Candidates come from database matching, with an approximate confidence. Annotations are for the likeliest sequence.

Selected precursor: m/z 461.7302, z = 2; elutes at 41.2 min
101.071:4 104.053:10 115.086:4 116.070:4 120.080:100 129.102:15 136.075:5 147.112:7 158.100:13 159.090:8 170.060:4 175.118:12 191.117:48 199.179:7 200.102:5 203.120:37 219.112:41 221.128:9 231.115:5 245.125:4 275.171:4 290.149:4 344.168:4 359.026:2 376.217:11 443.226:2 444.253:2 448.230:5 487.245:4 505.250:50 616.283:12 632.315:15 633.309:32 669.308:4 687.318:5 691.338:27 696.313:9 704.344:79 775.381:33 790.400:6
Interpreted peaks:
imm Q	101.071
imm F	120.080
imm W	159.090
y1	175.118
a2	191.117
int AQ	200.102
b2	219.112
b3	290.149
y2-NH3	344.168
y3	448.230
y4	505.250
y5-NH3	616.283
y5	633.309
y6-NH3	687.318
y6	704.344
y7	775.381
Proposed peptide: FAAQGSWR
ID confidence: near certain, 99%
Competing matches: n/a
Modifications: none
Molecular formula: C42H59N13O11
Precursor mass error: +0.2 ppm
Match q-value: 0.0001
From protein: Pimeloyl-[acyl-carrier protein] methyl ester esterase (bioH, Q9KNL4)
Protein positions: 111-118
Organism: Vibrio cholerae

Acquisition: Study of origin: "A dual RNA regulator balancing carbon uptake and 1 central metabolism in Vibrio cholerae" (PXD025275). Derived from Vibrio cholerae O1 biovar El Tor str. N16961. Recorded for this sample: material: cell lysate immunoprecipitate; genotype: wild type with SPA-tagged vcdP over-expression plasmid; treatment: anti-FLAG pull-down; medium: LB; time: mid-log phase. Digestion was done with trypsin. Instrument = Q Exactive Plus; fragmentation = HCD.